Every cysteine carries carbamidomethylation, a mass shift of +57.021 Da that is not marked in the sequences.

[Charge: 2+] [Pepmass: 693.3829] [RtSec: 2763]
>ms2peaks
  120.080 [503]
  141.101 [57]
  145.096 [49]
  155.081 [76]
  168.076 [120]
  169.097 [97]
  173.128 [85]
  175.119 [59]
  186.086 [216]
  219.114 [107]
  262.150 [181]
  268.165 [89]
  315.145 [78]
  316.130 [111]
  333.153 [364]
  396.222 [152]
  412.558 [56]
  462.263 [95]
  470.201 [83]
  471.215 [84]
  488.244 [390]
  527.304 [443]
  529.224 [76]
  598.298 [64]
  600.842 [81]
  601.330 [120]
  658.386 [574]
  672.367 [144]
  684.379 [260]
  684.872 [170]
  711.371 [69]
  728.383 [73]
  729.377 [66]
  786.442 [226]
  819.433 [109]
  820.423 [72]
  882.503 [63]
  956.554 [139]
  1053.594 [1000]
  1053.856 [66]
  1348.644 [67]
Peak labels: 120.080 (imm. F) | 155.081 (int PG) | 168.076 (b2-H2O+) | 175.119 (y1+) | 186.086 (b2+) | 262.150 (y2+) | 268.165 (int PGL) | 315.145 (b3-H2O+) | 316.130 (b3-NH3+) | 333.153 (b3+) | 396.222 (int PGLQ) | 462.263 (y4+) | 470.201 (b5-NH3+) | 527.304 (y10++) | 600.842 (y11++) | 658.386 (y6+) | 684.379 (prec-H2O++) | 684.872 (prec-NH3++) | 728.383 (b7+) | 786.442 (y7+) | 882.503 (y8-NH3+) | 956.554 (y9+) | 1053.594 (y10+)
Leading candidate: QGFPGLQPVSLSR
Confidence: 0.99
Modified residues: none
Chemical formula: C62H100N18O18
Theoretical neutral mass: 1384.7463 Da
Precursor error: +3.6 ppm
Share of listed intensity explained: 74%
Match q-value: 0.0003
Source protein: mRNA-capping enzyme (cel-1, Q17607)
Species: Caenorhabditis elegans
Measured neutral mass: 1384.751 Da

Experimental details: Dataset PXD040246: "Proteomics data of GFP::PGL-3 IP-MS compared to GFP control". Species of origin: Caenorhabditis elegans. Sample details: material: embryos; treatment: heat stress (26 °C); extract: GFP-Trap immunoprecipitation. Digestion of the proteins employed trypsin. Fragment spectra were generated by HCD and measured on Orbitrap Exploris 480.